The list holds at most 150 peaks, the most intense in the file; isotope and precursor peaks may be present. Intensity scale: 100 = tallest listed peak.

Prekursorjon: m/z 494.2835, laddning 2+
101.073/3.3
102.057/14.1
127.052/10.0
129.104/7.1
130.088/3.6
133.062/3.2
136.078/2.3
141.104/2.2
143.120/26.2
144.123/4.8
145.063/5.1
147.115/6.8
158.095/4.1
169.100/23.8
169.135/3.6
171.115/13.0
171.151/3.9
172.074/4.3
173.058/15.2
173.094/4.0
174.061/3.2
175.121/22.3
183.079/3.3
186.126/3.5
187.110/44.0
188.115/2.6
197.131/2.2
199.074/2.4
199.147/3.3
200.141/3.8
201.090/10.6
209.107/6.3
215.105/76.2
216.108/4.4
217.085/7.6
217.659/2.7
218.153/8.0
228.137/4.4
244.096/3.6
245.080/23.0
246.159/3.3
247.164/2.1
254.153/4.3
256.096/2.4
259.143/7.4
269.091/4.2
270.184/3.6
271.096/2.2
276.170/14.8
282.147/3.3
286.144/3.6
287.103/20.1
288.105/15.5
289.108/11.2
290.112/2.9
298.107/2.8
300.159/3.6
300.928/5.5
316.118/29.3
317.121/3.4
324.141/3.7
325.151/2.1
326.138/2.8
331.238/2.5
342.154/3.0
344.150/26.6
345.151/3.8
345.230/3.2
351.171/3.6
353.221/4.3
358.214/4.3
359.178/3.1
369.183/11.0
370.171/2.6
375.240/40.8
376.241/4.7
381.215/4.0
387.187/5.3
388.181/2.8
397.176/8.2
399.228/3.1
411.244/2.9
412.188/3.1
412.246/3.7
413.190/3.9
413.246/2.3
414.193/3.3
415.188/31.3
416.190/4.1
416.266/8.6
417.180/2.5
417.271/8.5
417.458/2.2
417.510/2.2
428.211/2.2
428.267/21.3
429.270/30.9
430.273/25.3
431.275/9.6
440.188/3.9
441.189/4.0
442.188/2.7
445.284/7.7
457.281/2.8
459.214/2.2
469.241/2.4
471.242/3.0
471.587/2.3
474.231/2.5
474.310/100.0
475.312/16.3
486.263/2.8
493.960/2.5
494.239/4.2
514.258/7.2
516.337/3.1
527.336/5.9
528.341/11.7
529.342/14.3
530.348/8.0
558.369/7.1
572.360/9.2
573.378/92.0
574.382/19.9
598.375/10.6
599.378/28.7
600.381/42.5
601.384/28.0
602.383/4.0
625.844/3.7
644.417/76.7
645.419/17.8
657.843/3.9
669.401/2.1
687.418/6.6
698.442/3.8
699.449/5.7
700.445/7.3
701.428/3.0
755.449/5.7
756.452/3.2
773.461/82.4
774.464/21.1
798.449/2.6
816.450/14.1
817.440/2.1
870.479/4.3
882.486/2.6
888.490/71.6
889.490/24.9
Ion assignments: 175.121 [y1]; 276.170 [y2]; 375.240 [y3]; 474.310 [y4]; 573.378 [y5]; 644.417 [y6]; 773.461 [y7]; 888.490 [y8]; 215.105 [b2]; 344.150 [b3]; 415.188 [b4]; 514.258 [b5]; 158.095 [y1-NH3]; 259.143 [y2-NH3]; 358.214 [y3-NH3]; 457.281 [y4-NH3]; 755.449 [y7-H2O]; 870.479 [y8-H2O]; 326.138 [b3-H2O]; 397.176 [b4-H2O]; 187.110 [a2]; 486.263 [a5]; 143.120 [internal AV-CO]; 171.115 [internal AV]; 171.151 [internal VV-CO]; 173.094 [internal EA-CO]; 183.079 [internal EA-H2O]; 199.147 [internal VV]; 201.090 [internal EA]; 217.085 [internal DE-CO]; 245.080 [internal DE]; 270.184 [internal AVV]; 282.147 [internal EAV-H2O]; 298.107 [internal DEA-H2O]; 300.159 [internal EAV]; 316.118 [internal DEA]; 399.228 [internal EAVV]; 102.057 [immonium E]; 144.123 [internal AV-CO M+1]; 188.115 [a2 M+1]; 216.108 [b2 M+1]; 317.121 [internal DEA M+1]; 345.151 [b3 M+1]; 376.241 [y3 M+1]; 416.190 [b4 M+1]; 475.312 [y4 M+1]; 574.382 [y5 M+1]; 645.419 [y6 M+1]; 756.452 [y7-H2O M+1]; 774.464 [y7 M+1]; 889.490 [y8 M+1]
Top candidate: VDEAVVVTR (confidence 0.99)
Calculated mass: 986.5397 Da
Intensity explained: 61%
Measured neutral mass: 986.552 Da
Stretches of unproven order: none

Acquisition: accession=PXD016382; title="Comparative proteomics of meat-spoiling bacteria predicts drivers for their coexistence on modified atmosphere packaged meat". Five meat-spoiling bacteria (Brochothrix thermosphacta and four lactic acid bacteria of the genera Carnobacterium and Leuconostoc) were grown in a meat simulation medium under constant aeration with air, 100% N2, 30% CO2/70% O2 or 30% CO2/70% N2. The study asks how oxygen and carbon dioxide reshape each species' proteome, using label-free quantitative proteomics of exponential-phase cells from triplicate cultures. Sample conditions: material: bacterial cells; medium: meat simulation medium; time: exponential growth phase. Proteins were digested with trypsin. Tandem mass spectra were obtained on Q Exactive HF-X by means of HCD fragmentation.